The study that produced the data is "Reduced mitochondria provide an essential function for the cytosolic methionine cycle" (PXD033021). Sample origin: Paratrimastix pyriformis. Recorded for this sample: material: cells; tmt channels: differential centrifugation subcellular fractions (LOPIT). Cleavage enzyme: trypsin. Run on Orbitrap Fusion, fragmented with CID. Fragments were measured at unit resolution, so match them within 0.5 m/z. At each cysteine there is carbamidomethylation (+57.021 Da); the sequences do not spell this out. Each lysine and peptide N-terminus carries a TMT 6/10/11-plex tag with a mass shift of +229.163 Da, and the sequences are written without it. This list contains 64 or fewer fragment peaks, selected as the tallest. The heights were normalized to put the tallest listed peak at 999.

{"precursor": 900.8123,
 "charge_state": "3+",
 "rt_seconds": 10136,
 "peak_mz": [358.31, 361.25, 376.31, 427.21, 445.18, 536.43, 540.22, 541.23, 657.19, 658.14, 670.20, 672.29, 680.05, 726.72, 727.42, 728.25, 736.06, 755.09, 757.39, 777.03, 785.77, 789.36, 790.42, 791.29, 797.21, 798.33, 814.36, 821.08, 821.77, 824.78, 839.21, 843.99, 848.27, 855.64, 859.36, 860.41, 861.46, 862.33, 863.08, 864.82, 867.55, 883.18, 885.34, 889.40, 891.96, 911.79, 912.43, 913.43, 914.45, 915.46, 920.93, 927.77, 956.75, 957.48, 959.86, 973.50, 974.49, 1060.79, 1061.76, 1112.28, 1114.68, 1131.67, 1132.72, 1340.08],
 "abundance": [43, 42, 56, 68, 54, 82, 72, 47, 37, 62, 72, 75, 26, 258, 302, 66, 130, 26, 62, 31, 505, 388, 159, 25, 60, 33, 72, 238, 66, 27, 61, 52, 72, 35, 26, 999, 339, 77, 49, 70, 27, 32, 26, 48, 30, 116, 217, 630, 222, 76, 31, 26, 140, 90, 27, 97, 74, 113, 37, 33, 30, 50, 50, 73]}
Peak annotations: 361.25 b1, 376.31 y1, 536.43 y2, 672.29 y11++, 726.72 b12-H2O++, 736.06 b12++, 757.39 b5, 785.77 b13++, 789.36 y5, 790.42 y5 isotope, 814.36 b6, 821.08 b14++, 860.41 y6, 861.46 y6 isotope, 912.43 b16-H2O++ or b16-NH3++, 913.43 b7, 914.45 b7 isotope, 920.93 b16++, 956.75 b17++, 973.50 y7, 974.49 y7 isotope, 1131.67 y9
Top hit: MPEAVGVPMESIVASIAN[Ammonia-loss]GVCK
Confidence: moderate
Measured neutral mass: 2699.415 Da